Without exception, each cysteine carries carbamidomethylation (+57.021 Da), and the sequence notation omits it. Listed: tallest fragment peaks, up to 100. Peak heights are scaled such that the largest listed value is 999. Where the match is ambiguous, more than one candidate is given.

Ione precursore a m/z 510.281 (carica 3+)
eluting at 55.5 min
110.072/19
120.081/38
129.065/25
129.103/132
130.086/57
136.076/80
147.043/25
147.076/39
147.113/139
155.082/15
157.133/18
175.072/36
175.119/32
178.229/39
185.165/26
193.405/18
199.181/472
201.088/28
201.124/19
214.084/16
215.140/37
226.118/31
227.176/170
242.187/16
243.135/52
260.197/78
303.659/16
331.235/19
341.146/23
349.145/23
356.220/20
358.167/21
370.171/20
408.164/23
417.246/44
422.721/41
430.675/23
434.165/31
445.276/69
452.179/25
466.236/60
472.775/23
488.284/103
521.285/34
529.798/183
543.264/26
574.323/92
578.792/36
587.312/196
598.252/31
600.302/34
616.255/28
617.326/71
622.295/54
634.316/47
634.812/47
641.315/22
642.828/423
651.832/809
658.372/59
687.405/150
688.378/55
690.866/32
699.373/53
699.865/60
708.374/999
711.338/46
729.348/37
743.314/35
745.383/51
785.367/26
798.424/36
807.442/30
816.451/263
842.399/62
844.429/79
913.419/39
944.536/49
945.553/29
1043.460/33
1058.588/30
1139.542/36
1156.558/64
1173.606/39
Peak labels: y1 +K = 147.11; y2 +L = 260.20; y3 +A = 331.24; y4 +N = 445.28; y5 +E = 574.32; y6 +L = 687.41; y7 +E = 816.45; y8 +K = 944.54; y8²⁺ = 472.78; y9 +N = 1058.59; y9²⁺ = 529.80; y10 +D = 1173.61; y10²⁺ = 587.31; y11²⁺ +E = 651.83; y12²⁺ +L = 708.37; b2 +IL = 227.18; b3 +E = 356.22; y1-H2O = 129.10; y1-NH3 = 130.09; y2-H2O = 242.19; y9-NH3²⁺ = 521.29; y10-NH3²⁺ = 578.79; y11-H2O²⁺ = 642.83; y12-H2O²⁺ = 699.37; y12-NH3²⁺ = 699.87; a2 = 199.18; int. LE-CO = 215.14; int. LE = 243.14
Best candidate: ILEDNKELENALK, probability 0.99
Modifications: none
Chemical formula: C66H113N17O24
Backbone bonds with an ion: 12 of 12

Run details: Digestion enzyme: trypsin. These are HCD spectra acquired on Orbitrap Fusion Lumos.